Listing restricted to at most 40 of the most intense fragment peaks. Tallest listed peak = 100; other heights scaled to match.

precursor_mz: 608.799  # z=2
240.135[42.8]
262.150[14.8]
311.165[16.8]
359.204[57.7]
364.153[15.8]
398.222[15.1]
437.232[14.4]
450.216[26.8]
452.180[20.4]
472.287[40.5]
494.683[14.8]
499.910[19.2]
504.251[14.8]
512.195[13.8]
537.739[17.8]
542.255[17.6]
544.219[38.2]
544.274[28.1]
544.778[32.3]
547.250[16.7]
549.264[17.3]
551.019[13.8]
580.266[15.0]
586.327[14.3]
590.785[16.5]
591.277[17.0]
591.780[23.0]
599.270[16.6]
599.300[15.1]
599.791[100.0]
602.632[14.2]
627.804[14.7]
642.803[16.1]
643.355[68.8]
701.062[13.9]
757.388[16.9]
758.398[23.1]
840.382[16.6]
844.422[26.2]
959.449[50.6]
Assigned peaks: 240.14 -> b2-H2O; 262.15 -> y2; 359.20 -> y3; 364.15 -> b7-H2O 2+; 472.29 -> y4; 544.27 -> y10 2+; 544.78 -> y10 2+ iso1; 586.33 -> y5; 599.79 -> p-H2O 2+; 643.36 -> y6; 757.39 -> y7; 840.38 -> b8-H2O; 844.42 -> y8; 959.45 -> y9
Sequence: EKDSNGNLPSR [confident]
Formula: C48H81N17O20
Bonds covered: 9 of 10
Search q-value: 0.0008

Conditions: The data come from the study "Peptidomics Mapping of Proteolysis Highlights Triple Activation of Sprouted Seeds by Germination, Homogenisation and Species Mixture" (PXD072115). The study examines how germination, homogenisation of sprouts and co-incubation of homogenates from different species enhance proteolysis of seed proteins. Peptides released from chickpea, lentil, mung bean and broccoli were profiled in soaked seeds, sprouted seeds, and homogenised sprouts incubated alone or mixed with other species. Acquisition was done on timsTOF Pro.